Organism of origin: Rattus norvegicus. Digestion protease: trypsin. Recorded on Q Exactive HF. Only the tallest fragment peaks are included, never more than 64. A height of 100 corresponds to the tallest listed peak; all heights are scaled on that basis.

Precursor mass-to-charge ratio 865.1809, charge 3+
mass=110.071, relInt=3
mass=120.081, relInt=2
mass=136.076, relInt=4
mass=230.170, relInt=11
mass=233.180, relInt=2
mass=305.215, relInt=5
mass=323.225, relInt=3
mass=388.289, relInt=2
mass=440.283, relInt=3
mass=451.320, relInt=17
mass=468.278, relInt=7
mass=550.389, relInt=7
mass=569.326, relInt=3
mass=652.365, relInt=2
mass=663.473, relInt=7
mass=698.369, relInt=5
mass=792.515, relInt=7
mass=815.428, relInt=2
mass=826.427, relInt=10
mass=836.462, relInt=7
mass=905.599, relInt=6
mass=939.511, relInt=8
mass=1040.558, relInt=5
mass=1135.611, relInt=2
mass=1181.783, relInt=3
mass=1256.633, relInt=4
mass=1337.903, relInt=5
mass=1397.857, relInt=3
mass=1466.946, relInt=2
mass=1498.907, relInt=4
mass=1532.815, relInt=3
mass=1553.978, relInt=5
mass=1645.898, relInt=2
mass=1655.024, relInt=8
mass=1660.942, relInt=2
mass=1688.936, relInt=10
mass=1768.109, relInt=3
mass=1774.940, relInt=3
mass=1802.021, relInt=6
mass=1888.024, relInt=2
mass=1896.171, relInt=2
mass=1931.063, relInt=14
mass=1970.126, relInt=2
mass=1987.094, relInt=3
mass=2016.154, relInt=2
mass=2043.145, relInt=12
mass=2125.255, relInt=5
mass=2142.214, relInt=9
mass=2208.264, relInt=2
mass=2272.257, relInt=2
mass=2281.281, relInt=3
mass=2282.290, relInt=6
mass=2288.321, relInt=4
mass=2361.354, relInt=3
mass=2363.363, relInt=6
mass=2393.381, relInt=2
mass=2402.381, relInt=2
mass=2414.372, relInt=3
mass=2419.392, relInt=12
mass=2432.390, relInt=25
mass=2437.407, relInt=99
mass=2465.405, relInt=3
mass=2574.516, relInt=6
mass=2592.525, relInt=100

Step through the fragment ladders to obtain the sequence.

The uncharged mass of the precursor at m/z 865.1809 (3+) is 2592.521 Da.

y ladder from the C-terminus, baseline water + proton = 19.018:
y1 451.320: +432.302 = K(+304.21)
y2 550.389: +99.069 = V
y3 663.473: +113.084 = L/I
y4 792.515: +129.042 = E
y5 905.599: +113.084 = L/I
y6 1337.903: +432.304 = K(+304.21)
y7 1466.946: +129.043 = E
y8 1553.978: +87.032 = S
y9 1655.024: +101.046 = T
y10 1768.109: +113.085 = L/I
y11 1896.171: +128.062 = Q
Step from the final y ion to the whole peptide (MH+): 697.36 = a stretch that the mass alone does not identify

b series, read from the N-terminus, beginning at a proton (1.007):
b1 468.278: +467.271 = Y with the terminal +304.21
b2 569.326: +101.048 = T
b3 698.369: +129.043 = E
b4 826.427: +128.058 = Q
b5 939.511: +113.084 = L/I
b6 1040.558: +101.047 = T
b8 1256.633: +216.075 = tentatively D + T, or E + S, order unknown
b9 1688.936: +432.303 = K(+304.21)
b10 1802.021: +113.085 = L/I
b11 1931.063: +129.042 = E
Step from the last b ion to MH+ less water: 644.45 = a stretch that the mass alone does not identify

The spectrum matches [TMTpro]-YTEQITSEK[TMTpro]LELVK[TMTpro], whose calculated mass is 2592.520 Da. Telling L from I takes more than these masses.

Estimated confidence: secure, 99%
Labelled peaks:
  451.320 y1
  550.389 y2
  663.473 y3
  792.515 y4
  905.599 y5
  1337.903 y6
  1466.946 y7
  1553.978 y8
  1655.024 y9
  1768.109 y10
  1896.171 y11
  468.278 b1
  569.326 b2
  698.369 b3
  826.427 b4
  939.511 b5
  1040.558 b6
  1256.633 b8
  1688.936 b9
  1802.021 b10
  1931.063 b11
  836.462 b9-NH3 2+
  440.283 a1
  1660.942 a9
  136.076 immonium Y
  305.215 tag ion